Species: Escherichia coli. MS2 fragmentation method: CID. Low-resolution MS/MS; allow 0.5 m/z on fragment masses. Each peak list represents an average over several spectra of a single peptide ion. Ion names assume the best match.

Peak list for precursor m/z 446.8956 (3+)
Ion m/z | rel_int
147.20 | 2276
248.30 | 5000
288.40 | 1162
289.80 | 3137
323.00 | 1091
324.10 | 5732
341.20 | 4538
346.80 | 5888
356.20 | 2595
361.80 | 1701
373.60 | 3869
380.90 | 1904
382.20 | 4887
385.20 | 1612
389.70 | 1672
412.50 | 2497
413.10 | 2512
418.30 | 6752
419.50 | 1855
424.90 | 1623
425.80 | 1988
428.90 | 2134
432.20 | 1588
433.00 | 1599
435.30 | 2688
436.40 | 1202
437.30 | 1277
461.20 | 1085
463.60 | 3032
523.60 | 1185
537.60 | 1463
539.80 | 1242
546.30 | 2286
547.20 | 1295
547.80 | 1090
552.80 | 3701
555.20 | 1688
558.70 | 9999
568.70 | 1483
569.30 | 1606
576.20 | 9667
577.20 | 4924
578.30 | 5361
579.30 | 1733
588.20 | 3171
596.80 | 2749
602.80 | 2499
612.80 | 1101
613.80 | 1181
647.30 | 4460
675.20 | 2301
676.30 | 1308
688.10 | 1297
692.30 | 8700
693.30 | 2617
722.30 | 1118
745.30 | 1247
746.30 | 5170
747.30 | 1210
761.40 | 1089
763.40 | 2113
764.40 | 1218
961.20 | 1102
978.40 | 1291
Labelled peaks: 147.20: y1 +K; 248.30: y2 +T; 418.30: y4 +GI; 578.30: y5 +C(cam); 289.80: y5++; 692.30: y6 +N; 346.80: y6++; 763.40: y7 +A; 382.20: y7++; 463.60: y8++ +Y; 413.10: b4; 576.20: b5 +Y; 647.30: b6 +A; 324.10: b6++; 761.40: b7 +N; 461.20: b8++ +C(cam); 978.40: b9 +G; 546.30: b10++ +I; 596.80: b11++ +T; 577.20: b5 13C; 579.30: y5 13C; 693.30: y6 13C; 764.40: y7 13C
Hits:
1. IADIYANC(cam)GITK | high
Modified residues: carbamidomethylation on C8; Chemical formula: C58H95N15O19S; Share of listed intensity explained: 51%; Bond coverage: 8 of 11; Protein: Phosphopentomutase (deoB, P0A6K6); Position in protein: 260-271; Order not shown by the fragments: I1-I4